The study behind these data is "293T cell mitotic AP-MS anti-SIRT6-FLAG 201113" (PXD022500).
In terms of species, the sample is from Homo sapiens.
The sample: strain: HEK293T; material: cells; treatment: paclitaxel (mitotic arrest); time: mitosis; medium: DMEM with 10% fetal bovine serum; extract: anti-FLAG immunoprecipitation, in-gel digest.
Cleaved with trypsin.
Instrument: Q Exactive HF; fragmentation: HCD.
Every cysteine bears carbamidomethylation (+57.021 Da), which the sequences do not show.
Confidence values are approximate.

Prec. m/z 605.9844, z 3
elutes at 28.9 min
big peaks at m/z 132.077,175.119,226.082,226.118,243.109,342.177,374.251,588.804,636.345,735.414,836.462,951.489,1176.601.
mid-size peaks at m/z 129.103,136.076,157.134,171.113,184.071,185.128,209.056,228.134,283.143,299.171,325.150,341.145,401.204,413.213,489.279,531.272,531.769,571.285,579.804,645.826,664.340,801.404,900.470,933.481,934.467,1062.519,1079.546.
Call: NQVALNPQN[+0.9840]TVFDAKR (high)
Formula: C78H126N24O26; Error: +2.1 ppm; Source protein: Heat shock 70 kDa protein 1A (HSPA1A, P0DMV8); Location: 57-72; Species: Homo sapiens; Residues the ladder does not order: N1-Q2, A14-K15
What each peak is:
157.13  internal-AL-28
171.11  internal-VA
175.12  y1
185.13  internal-AL
226.08  b2-17
226.12  internal-PQ
228.13  internal-QV
243.11  b2
299.17  internal-QVA
325.15  b3-17
341.15  internal-PQN[+0.9840]
342.18  b3
374.25  y3
413.21  b4
489.28  y4
531.27  y9-18(2+)
531.77  y9-17(2+)
579.80  y10-18(2+)
588.80  y10(2+)
636.35  y5
645.83  y11(2+)
735.41  y6
836.46  y7
933.48  y8-18
934.47  y8-17
951.49  y8
1062.52  y9-17
1079.55  y9
1176.60  y10